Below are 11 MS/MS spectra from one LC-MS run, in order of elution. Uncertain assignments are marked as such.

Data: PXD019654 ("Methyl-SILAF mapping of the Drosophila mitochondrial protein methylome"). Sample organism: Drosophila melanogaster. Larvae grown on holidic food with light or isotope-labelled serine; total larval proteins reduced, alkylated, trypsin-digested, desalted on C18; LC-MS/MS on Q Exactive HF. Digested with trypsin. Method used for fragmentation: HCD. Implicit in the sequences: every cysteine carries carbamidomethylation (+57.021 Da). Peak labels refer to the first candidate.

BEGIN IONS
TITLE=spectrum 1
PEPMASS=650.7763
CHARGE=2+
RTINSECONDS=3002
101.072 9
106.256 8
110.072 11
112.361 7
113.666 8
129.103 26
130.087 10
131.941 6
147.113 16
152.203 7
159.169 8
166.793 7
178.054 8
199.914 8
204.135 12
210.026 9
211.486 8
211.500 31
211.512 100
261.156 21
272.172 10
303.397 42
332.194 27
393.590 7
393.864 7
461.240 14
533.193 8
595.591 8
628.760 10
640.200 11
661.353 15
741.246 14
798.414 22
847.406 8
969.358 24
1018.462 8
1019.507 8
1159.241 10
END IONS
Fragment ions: 110.072: H immonium | 129.103: y1-H2O | 130.087: y1-NH3 | 147.113: y1 | 204.135: y2 | 261.156: y3 | 332.194: y4 | 461.240: y5 | 640.200: b5 | 661.353: y7 | 741.246: b6 | 798.414: y8 | 969.358: b8
Top hit: CAQ(-nh3)CHTVEAGGK
Reliability: favoured

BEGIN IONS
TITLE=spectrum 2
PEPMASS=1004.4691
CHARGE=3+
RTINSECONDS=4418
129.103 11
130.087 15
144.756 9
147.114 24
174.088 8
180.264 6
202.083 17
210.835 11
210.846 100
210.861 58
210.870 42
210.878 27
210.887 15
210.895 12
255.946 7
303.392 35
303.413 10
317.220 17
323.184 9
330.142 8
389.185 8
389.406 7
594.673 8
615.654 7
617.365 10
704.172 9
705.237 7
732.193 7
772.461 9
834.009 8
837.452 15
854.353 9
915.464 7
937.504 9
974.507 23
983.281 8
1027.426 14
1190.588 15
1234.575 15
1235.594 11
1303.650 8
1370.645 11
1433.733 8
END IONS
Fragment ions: 129.103: y1-H2O | 130.087: y1-NH3 | 147.114: y1 | 174.088: a2 | 202.083: b2 | 317.220: y3 | 323.184: int HGK | 330.142: b4 | 389.185: int PYQ | 617.365: y6 | 837.452: y8 | 854.353: b15++ | 974.507: y9 | 1027.426: b10 | 1190.588: y11 | 1303.650: y12
Top hit: NSAGMDEHGKPYQYEITDHGYGKDAVK selected as M+1
Reliability: probable

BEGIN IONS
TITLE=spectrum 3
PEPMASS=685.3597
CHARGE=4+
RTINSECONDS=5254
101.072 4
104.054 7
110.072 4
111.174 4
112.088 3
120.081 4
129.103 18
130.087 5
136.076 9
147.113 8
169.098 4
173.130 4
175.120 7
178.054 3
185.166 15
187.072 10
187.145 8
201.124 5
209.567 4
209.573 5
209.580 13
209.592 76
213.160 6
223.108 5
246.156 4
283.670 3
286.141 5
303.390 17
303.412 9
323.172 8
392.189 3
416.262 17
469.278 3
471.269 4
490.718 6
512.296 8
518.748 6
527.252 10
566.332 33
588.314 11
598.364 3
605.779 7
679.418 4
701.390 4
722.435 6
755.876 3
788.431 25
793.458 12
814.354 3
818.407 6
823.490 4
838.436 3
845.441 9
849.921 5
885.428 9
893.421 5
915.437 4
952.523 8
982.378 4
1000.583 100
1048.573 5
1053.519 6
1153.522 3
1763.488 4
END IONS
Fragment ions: 101.072: Q immonium | 104.054: M immonium | 112.088: R-NH3 immonium | 129.103: y1-H2O | 130.087: y1-NH3 | 147.113: y1 | 283.670: y6++ | 469.278: y5 | 512.296: b5 | 566.332: y6 | 679.418: y7 | 722.435: b7 | 793.458: y8 | 823.490: b8 | 849.921: b15++ | 915.437: b16++ | 952.523: b9
Top hit: LRGNAPLTEQEKNSCMINIPPGAPK selected as M+3
Reliability: probable

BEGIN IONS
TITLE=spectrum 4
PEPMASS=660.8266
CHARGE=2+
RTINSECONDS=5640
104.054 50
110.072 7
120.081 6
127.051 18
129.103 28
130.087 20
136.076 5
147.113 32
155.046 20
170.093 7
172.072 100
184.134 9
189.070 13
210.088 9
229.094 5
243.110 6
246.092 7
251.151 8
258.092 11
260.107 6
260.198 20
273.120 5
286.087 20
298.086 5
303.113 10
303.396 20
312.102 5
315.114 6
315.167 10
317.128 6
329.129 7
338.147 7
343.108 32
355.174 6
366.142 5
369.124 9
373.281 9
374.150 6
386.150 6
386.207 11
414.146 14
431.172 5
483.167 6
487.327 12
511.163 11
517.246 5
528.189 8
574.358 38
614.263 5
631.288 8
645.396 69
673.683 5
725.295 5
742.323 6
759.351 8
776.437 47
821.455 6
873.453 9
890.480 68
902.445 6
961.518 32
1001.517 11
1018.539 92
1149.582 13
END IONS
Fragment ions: 104.054: M immonium | 129.103: y1-H2O | 130.087: y1-NH3 | 147.113: y1 | 155.046: b2-NH3 | 172.072: b2 | 189.070: int MG | 243.110: int GAN | 246.092: int NM | 260.107: int MGA | 260.198: y2 | 273.120: int ASN | 286.087: b3-NH3 | 303.113: b3 | 315.167: int SNL | 317.128: int ANM | 343.108: b4-NH3 | 373.281: y3 | 374.150: int NMGA | 386.207: int ASNL | 414.146: b5-NH3 | 431.172: b5 | 487.327: y4 | 528.189: b6-NH3 | 574.358: y5 | 645.396: y6 | 776.437: y7 | 873.453: y8-NH3 | 890.480: y8 | 961.518: y9 | 1001.517: y10-NH3 | 1018.539: y10 | 1149.582: y11
Top hit: GNMGANMASNLIK
Reliability: secure

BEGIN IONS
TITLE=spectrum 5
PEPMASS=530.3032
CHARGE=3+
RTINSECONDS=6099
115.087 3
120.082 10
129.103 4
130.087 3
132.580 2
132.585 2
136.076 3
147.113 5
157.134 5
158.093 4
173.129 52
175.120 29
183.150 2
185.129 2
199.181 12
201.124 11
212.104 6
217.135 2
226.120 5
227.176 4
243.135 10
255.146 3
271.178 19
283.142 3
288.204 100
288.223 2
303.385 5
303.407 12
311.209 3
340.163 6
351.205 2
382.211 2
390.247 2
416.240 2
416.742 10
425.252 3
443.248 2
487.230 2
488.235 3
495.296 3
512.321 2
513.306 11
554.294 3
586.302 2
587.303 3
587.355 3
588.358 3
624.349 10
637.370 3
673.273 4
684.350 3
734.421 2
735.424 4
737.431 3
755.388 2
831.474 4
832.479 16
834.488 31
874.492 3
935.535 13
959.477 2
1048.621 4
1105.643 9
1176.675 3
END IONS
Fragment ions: 120.082: F immonium | 158.093: y1-NH3 | 173.129: a2 | 175.120: y1 | 201.124: b2 | 212.104: int GGP | 226.120: int GPA | 283.142: int GGPA | 390.247: y3 | 624.349: y5 | 637.370: y12++ | 737.431: y6 | 834.488: y7 | 935.535: y8 | 1048.621: y9 | 1105.643: y10 | 1176.675: y11
Top hit: SLGGPAGLTPISFSKR selected as M+1
Reliability: secure

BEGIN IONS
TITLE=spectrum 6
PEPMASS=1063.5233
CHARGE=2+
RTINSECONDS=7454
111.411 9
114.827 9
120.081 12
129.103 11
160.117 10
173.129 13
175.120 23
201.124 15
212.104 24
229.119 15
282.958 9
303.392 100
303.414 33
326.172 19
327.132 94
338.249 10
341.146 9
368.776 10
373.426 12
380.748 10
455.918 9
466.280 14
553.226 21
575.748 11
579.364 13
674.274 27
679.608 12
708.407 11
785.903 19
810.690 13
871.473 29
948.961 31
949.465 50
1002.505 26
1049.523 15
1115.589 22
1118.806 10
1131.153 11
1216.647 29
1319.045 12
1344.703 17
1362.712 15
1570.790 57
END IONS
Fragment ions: 175.120: y1 | 201.124: a2 | 229.119: b2 | 326.172: b3 | 327.132: int PND | 341.146: int EPN | 466.280: y3 | 553.226: int PNDPE | 579.364: y4 | 708.407: y5 | 785.903: y12++ | 871.473: y6 | 948.961: y15++ | 949.465: y15++ iso1 | 1002.505: y7 | 1115.589: y8 | 1216.647: y9 | 1344.703: y10 | 1570.790: y12
Top hit: VEPNDPEQTIMYELYKR selected as M+1
Reliability: secure

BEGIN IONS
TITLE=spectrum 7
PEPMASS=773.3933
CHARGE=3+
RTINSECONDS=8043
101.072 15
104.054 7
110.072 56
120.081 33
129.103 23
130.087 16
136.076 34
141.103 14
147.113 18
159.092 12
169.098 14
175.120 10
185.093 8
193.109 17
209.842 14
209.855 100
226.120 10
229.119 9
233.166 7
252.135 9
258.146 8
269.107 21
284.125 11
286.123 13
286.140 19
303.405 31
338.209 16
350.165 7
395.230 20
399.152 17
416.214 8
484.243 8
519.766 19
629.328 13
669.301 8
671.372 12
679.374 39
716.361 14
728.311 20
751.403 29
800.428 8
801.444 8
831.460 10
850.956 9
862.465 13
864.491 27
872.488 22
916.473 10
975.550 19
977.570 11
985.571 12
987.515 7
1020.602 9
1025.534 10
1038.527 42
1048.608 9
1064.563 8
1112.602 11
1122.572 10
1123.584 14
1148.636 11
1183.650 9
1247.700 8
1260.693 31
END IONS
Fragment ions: none made
Top hit: no reliable match

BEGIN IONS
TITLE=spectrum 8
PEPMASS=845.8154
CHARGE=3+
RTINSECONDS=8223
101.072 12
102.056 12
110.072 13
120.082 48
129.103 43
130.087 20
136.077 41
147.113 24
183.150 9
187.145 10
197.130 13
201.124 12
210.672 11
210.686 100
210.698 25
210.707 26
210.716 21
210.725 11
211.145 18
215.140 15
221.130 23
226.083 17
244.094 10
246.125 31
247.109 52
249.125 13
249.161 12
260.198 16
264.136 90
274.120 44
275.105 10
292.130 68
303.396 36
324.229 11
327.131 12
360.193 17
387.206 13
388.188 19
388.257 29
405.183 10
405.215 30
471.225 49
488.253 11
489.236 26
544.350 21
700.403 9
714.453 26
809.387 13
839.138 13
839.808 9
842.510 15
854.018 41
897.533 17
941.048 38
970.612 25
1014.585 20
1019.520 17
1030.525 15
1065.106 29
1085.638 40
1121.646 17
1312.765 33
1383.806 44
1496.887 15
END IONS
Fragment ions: 101.072: a1 | 120.082: F immonium | 129.103: y1-H2O | 130.087: y1-NH3 | 136.077: Y immonium | 147.113: y1 | 183.150: int PL-CO | 187.145: int IT-CO | 197.130: int IT-H2O | 211.145: int PL | 215.140: int IT | 221.130: int TF-CO | 249.125: int TF | 260.198: y2 | 264.136: a2 | 274.120: b2-H2O | 275.105: b2-NH3 | 292.130: b2 | 324.229: int PLL | 387.206: b3-H2O | 388.188: b3-NH3 | 388.257: y4 | 405.215: b3 | 488.253: b4-H2O | 489.236: b4-NH3 | 544.350: y6 | 714.453: y8 | 809.387: b7-H2O | 839.138: precursor-H2O+++ | 842.510: y9 | 854.018: y17++ | 897.533: y18++ | 941.048: y19++ | 970.612: y10 | 1014.585: y20++ | 1019.520: b9-H2O | 1065.106: y21++ | 1085.638: y11 | 1121.646: y22++ | 1312.765: y13 | 1383.806: y14 | 1496.887: y15
Top hit: QYITFSSPLLANIDKQGLGVGALK selected as M+2
Reliability: secure

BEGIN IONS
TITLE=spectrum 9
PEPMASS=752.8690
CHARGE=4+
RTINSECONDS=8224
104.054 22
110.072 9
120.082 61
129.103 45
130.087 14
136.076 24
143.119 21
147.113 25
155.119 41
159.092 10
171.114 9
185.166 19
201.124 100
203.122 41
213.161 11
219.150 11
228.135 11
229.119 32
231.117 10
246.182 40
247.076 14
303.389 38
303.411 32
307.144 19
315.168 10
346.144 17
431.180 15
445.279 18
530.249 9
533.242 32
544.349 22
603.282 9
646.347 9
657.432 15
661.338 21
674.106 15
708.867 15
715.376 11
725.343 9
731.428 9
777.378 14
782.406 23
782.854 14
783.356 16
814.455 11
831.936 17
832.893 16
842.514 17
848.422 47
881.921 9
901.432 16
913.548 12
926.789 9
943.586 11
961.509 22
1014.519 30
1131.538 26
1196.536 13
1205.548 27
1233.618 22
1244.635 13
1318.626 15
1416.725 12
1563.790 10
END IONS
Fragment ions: 104.054: M immonium | 129.103: y1-H2O | 130.087: y1-NH3 | 147.113: y1 | 203.122: a2 | 231.117: b2 | 307.144: y2 | 315.168: int SNL | 346.144: b3 | 431.180: int SDDL | 533.242: y4 | 603.282: y10++ | 661.338: y5 | 715.376: b7 | 725.343: y12++ | 782.854: y13++ | 783.356: y13++ iso1 | 814.455: b8 | 881.921: y15++ | 1131.538: b11 | 1205.548: y10 | 1244.635: b12 | 1318.626: y11
Top hit: VMDAGKLVSDDLVVDMIDSNLDKPECK selected as M+2
Reliability: secure

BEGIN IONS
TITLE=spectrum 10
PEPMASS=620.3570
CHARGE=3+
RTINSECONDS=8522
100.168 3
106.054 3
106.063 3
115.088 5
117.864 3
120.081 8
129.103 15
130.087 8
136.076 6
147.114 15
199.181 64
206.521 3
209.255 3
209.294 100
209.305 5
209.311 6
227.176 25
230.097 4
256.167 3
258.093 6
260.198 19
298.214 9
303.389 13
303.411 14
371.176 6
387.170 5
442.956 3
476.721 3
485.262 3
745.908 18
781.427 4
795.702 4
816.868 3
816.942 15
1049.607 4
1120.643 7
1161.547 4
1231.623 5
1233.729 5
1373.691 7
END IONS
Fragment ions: 129.103: y1-H2O | 130.087: y1-NH3 | 147.114: y1 | 199.181: a2 | 227.176: b2 | 230.097: int PC-CO | 256.167: int IAA | 258.093: int PC | 260.198: y2 | 298.214: b3 | 371.176: int PCL | 745.908: y13++ | 781.427: y14++ | 816.942: y15++ | 1049.607: y9 | 1120.643: y10 | 1233.729: y11
Top hit: LIAAPCLAAQLENIVLK with a sodium ion in place of a proton (+21.982 Da); the site is not settled
Reliability: probable

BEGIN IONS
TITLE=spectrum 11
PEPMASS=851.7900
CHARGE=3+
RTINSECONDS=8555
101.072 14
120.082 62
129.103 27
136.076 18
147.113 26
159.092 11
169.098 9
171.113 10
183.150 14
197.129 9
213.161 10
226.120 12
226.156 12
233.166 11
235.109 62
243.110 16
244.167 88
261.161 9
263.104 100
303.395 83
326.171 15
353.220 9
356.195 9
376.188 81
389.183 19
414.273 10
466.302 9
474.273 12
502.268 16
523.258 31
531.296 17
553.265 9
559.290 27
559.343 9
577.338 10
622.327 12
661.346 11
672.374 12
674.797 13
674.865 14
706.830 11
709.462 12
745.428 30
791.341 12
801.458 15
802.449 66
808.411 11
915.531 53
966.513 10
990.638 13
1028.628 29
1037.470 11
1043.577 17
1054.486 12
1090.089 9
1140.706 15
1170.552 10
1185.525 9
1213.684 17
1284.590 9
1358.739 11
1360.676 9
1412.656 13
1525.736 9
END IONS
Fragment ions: 101.072: Q immonium | 120.082: F immonium | 129.103: y1-H2O | 136.076: Y immonium | 147.113: y1 | 169.098: int PA | 171.113: int LG | 197.129: int PV | 226.120: int GPA | 226.156: y2-H2O | 233.166: int FL-CO | 235.109: a2 | 243.110: int NQ | 244.167: y2 | 261.161: int FL | 263.104: b2 | 356.195: int NQL | 376.188: b3 | 389.183: int GPAY | 414.273: y4 | 502.268: int PAYGI | 523.258: b4 | 577.338: y5 | 622.327: b5 | 745.428: y7 | 802.449: y8 | 915.531: y9 | 966.513: y18++ | 1028.628: y10 | 1170.552: b10 | 1284.590: b11 | 1412.656: b12 | 1525.736: b13
Top hit: DFLFVSQDPVNQLLLGPAYGIPK, carrying a sodium ion in place of a proton (+21.982 Da) at an undetermined site
Reliability: probable